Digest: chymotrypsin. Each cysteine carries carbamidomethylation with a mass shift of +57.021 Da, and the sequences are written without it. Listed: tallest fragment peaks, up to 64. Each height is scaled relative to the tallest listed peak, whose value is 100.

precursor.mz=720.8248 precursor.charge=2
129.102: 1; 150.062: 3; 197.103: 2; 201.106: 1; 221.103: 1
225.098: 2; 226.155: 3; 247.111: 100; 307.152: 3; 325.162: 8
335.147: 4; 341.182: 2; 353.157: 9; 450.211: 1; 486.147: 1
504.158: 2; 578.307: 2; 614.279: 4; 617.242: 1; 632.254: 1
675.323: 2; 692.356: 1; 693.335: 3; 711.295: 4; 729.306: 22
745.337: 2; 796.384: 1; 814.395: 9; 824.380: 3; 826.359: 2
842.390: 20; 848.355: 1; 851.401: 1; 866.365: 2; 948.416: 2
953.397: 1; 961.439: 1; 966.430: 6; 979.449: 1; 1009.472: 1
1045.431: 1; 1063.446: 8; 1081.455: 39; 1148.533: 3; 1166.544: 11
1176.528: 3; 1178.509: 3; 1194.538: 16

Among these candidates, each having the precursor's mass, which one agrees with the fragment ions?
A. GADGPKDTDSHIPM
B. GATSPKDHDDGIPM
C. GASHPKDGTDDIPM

Which one? C, GASHPKDGTDDIPM. How many b and y ions match? 3 for A, 3 for B and 9 for C.

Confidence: 99%
Fragment matches: 247.11 y2 | 1081.46 b11 | 1194.54 b12 | 1166.54 a12 | 353.16 b4 | 325.16 a4 | 1063.45 b11-H2O | 966.43 b10 | 335.15 b4-H2O | 614.28 internal-PKDGTD | 693.34 b7 | 226.16 internal-PK | 1176.53 b12-H2O | 675.32 b7-H2O | 197.10 internal-SH-CO | 578.31 b6 | 225.10 internal-SH | 948.42 b10-H2O | 341.18 internal-PKD | 450.21 b5 | 851.40 b9